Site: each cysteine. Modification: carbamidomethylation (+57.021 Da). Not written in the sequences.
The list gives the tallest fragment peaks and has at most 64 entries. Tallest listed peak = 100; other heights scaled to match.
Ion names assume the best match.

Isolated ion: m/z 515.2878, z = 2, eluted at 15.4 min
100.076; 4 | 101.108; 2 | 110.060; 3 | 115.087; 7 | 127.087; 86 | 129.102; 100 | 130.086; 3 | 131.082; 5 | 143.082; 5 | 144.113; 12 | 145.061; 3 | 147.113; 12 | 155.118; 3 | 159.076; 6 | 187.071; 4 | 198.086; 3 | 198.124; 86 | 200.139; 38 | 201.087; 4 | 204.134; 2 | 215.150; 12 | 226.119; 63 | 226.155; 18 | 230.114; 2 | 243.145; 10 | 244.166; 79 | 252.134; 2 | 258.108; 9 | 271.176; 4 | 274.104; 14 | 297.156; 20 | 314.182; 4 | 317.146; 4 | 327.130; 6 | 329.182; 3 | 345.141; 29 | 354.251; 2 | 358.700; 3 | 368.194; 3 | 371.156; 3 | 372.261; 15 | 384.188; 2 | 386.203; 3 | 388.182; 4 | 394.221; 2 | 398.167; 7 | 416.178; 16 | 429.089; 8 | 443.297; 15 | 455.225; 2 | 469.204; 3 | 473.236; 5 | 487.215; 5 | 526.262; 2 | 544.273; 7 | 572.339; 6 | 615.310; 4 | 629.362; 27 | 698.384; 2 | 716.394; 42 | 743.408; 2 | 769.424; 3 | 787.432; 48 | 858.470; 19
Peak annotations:
mz,ion
147.113,y1
244.166,y2
372.261,y3
443.297,y4
572.339,y5
629.362,y6
716.394,y7
358.700,y7++
787.432,y8
394.221,y8++
858.470,y9
243.145,b2
314.182,b3
129.102,y1-H2O
130.086,y1-NH3
226.155,y2-H2O
354.251,y3-H2O
698.384,y7-H2O
769.424,y8-H2O
226.119,b2-NH3
297.156,b3-NH3
384.188,b4-NH3
144.113,a1
215.150,a2
115.087,internal-AA-CO
131.082,internal-AS-CO
143.082,internal-AA
145.061,internal-SG
159.076,internal-AS
187.071,internal-GE
200.139,internal-AK
201.087,internal-EA
230.114,internal-AAS
258.108,internal-GEA
274.104,internal-SGE
329.182,internal-EAK
345.141,internal-ASGE
386.203,internal-GEAK
101.108,immonium K
Match: [Carbamyl]-KAASGEAKPK (0.99)
Elemental formula: C43H76N14O15
Calculated mass: 1028.5615 Da
Mass error: -0.4 ppm
Observed mass: 1028.561 Da

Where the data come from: Sample species: Homo sapiens. Sample details: clinical group: histologically normal; time: adult; material: platelets; extract: SDS-PAGE gel protein fractionation; method: gel fractionation, LTQ Orbitrap Velos; fraction: 08. Digestion of the proteins employed trypsin. MS2 fragmentation method: HCD.